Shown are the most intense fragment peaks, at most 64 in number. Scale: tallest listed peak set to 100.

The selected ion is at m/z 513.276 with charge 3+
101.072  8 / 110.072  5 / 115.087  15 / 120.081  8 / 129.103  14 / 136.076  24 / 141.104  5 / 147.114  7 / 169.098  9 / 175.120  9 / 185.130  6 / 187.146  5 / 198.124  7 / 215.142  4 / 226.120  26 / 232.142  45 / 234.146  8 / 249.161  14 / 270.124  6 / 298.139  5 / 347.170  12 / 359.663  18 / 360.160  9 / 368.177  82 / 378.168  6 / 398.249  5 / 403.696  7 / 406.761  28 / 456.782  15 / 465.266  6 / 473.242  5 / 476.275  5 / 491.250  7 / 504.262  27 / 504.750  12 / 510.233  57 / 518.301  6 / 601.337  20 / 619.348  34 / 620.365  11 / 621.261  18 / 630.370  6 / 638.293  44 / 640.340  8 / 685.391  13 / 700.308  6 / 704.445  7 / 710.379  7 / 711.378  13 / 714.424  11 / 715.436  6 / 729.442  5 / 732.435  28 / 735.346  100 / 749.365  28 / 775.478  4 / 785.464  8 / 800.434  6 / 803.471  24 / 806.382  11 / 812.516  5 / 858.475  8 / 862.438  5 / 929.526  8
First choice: KLFETIAPQYDGR - very high
Mods: none
Elemental formula: C70H108N18O21
Bond coverage: 9 of 12
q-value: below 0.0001
Species: Acididesulfobacillus acetoxydans
Observed mass: 1536.806 Da
Order taken from the database: K1-E4
Interpreted peaks: 101.072 Q immonium; 120.081 F immonium; 136.076 Y immonium; 141.104 internal AP-CO; 169.098 internal AP; 175.120 y1; 185.130 internal IA; 187.146 internal TI-CO; 198.124 internal PQ-CO; 215.142 internal TI; 226.120 internal PQ; 232.142 y2; 347.170 y3; 359.663 y6-NH3++; 360.160 internal FET-H2O; 368.177 y6++; 378.168 internal FET; 403.696 y7++; 491.250 internal LFET; 510.233 y4; 518.301 b4; 601.337 b5-H2O; 619.348 b5; 621.261 y5-NH3; 638.293 y5; 714.424 b6-H2O; 732.435 b6; 735.346 y6; 775.478 a7; 785.464 b7-H2O; 803.471 b7; 806.382 y7

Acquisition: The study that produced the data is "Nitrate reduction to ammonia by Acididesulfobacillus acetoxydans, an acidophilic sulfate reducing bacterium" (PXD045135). Organism: Acididesulfobacillus acetoxydans. The sample: strain: DSM 29876; material: cells; medium: anoxic basal medium with glycerol and yeast extract; time: mid-exponential phase; treatment: nitrate as electron acceptor (20 mM nitrate). The proteins underwent trypsin digestion. The spectra come from Orbitrap Exploris 480, and fragmentation was by HCD.